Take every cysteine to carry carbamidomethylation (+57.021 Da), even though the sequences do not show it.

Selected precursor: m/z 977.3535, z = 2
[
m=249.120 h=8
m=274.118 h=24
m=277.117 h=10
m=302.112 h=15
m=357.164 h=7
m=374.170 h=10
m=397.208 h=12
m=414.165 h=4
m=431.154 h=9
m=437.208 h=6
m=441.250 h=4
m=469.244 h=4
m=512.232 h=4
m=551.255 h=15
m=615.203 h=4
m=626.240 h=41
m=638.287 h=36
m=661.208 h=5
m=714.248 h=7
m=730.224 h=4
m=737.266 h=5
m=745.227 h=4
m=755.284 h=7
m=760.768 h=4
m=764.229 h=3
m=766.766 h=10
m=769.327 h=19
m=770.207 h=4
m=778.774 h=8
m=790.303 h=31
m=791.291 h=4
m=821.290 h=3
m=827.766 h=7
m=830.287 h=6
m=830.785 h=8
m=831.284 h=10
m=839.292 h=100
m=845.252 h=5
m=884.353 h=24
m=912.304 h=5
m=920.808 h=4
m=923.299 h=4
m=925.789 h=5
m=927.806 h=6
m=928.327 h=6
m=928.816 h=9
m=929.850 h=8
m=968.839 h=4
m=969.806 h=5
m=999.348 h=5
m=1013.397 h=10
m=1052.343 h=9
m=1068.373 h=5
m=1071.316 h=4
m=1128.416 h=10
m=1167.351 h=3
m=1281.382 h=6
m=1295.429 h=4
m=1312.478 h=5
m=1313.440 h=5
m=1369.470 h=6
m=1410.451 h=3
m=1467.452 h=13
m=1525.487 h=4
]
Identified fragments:
839.29  b14++
626.24  y5+
790.30  b14-H3PO4++
1467.45  y12+
397.21  PLGE internal
277.12  b2+
374.17  b3+
831.28  b14-H2O++ iso2
1052.34  b9-H2O+
830.79  b14-H2O++ iso1
249.12  a2+
755.28  y6+
830.29  b14-H2O++
1369.47  y12-H3PO4+
1281.38  y10+
1068.37  y9-H3PO4+
999.35  y8+
737.27  y6-H2O+
968.84  p-NH3++
469.24  b4-H2O+
512.23  PLGED internal
414.17  y3+
Sequence: EFPLGEDS[Phospho]DEEPDHEE (prob. 99%)
PTMs: phosphorylation on S8
Elemental formula: C78H109N18O39P
Mass error: +4.5 ppm
Matched intensity: 48%
Backbone bonds with an ion: 9 of 15
Source protein: Chromaffin granule amine transporter (SLC18A1, P54219)
Protein's organism: Homo sapiens

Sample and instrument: Sample organism: Homo sapiens. Tissue ground in liquid nitrogen, Triton X-100 lysis, TCA precipitation, trypsin digestion; IMAC phosphopeptide enrichment for phosphoproteome; nanoElute nanoLC on 25 cm C18 column, timsTOF Pro in PASEF mode. Enzyme used for proteolysis: trypsin.